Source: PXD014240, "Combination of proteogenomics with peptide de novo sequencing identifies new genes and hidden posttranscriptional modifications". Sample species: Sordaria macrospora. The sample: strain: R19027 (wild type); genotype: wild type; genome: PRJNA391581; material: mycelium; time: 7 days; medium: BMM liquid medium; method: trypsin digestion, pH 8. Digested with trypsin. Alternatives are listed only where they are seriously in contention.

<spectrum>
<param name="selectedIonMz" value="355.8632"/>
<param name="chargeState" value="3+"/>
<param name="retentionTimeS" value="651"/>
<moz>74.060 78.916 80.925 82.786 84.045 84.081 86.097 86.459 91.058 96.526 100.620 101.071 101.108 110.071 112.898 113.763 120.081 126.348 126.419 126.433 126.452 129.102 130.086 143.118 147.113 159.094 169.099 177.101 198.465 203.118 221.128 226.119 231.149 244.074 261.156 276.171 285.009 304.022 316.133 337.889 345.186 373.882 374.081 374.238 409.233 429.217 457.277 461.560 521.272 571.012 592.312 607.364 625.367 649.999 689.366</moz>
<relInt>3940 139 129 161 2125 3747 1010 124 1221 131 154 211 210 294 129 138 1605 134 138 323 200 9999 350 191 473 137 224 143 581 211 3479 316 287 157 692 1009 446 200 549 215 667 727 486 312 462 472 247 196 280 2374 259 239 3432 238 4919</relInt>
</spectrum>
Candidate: TFKPAM[+15.9949]LNK
Assignment confidence: 0.99
Modified residues: oxidation on M6 | Calculated monoisotopic mass: 1064.5689 Da | Precursor error: -1.0 ppm | Cleavages seen: 7 of 8 | Protein match: 2-nitropropane dioxygenase (SMACR_03971, A0A8S8ZZX3) | Taxon: Sordaria macrospora | Order taken from the database: T1-F2
Matched peaks: {"74.06": "y1 2+", "84.08": "immonium K-NH3", "86.10": "immonium L/I", "101.11": "immonium K", "120.08": "immonium F", "129.10": "y1-H2O", "130.09": "y1-NH3", "147.11": "y1", "221.13": "a2", "261.16": "y2", "316.13": "int PAM[+15.9949]", "345.19": "y6 2+", "374.24": "y3", "409.23": "y7 2+", "429.22": "int PAM[+15.9949]L", "457.28": "y4-CH4SO", "521.27": "y4", "592.31": "y5", "625.37": "y6-CH4SO", "689.37": "y6"}